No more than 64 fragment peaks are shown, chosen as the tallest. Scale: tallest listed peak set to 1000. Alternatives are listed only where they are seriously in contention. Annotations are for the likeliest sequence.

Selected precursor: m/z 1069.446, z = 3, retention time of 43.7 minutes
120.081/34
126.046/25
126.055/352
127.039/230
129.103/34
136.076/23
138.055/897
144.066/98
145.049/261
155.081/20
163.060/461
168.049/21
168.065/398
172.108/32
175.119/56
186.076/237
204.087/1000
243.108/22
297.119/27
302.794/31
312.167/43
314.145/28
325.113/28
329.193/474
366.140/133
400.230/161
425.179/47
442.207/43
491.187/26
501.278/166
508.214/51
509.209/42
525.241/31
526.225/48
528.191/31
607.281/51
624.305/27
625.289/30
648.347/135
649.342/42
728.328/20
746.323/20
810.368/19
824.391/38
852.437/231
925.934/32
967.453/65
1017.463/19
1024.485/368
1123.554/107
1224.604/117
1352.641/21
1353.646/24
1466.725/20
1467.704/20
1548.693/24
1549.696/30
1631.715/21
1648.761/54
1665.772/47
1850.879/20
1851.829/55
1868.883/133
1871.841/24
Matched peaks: nothing assigned
Best candidate: unassigned

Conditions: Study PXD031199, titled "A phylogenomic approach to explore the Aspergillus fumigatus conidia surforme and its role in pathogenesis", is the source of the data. Trypsin shaving of the conidial surface of four Aspergillus species (A. fumigatus, A. fischeri, A. oerlinghausenensis, A. lentulus) in resting and swollen (4 h germinated) conidia. The aim is to find surface proteins unique to A. fumigatus. Three biological replicates per species. Sample conditions: material: conidial surface peptides (trypsin shaving); medium: potato dextrose agar. The proteins were cleaved with trypsin. Measured on Q Exactive HF.